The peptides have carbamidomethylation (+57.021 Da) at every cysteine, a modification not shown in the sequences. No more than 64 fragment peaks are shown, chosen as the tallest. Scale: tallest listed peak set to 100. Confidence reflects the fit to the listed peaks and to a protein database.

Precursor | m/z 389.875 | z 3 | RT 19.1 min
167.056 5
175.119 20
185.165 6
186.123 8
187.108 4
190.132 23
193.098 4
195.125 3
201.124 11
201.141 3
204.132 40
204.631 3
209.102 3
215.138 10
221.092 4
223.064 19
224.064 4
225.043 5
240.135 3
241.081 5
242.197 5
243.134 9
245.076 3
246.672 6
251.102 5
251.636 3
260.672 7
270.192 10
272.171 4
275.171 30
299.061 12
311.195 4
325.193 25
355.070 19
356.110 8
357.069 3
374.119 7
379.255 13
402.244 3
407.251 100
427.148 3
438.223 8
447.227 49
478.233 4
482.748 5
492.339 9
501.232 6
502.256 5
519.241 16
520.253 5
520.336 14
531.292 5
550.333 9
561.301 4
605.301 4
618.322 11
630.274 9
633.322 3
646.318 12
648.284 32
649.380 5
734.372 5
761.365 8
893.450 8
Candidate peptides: {"RLHIEEDAGK": "75%", "RLHLEEDAGK": "25%"}
The sequence fits with Ile and with Leu.
Precursor neutral mass: 1166.603 Da
Assigned peaks (top candidate):
* 186.123 = y2-H2O+
* 187.108 = y2-NH3+
* 195.125 = b3-H2O++
* 204.132 = y2+
* 215.138 = internal IE-CO
* 242.197 = a2+
* 243.134 = internal IE
* 245.076 = internal ED
* 260.672 = b4++
* 270.192 = b2+
* 275.171 = y3+
* 325.193 = b5++
* 356.110 = internal EED-H2O
* 374.119 = internal EED
* 379.255 = a3+
* 407.251 = b3+
* 438.223 = b7-H2O++
* 447.227 = b7++
* 482.748 = b8++
* 492.339 = a4+
* 501.232 = y5-H2O+
* 502.256 = b9-H2O++
* 519.241 = y5+
* 520.336 = b4+
* 630.274 = y6-H2O+
* 648.284 = y6+
* 649.380 = b5+
* 761.365 = y7+
* 893.450 = b7+

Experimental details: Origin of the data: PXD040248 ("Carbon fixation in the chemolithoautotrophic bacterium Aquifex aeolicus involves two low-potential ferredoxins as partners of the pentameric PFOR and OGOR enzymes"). The sample derives from Aquifex aeolicus. Sample details: strain: VF5; material: cells; medium: SME mineral medium with H2/CO2 and thiosulfate; time: late exponential phase; extract: soluble fraction. enzyme=trypsin. The measurements used Q Exactive as the mass spectrometer and HCD for fragmentation.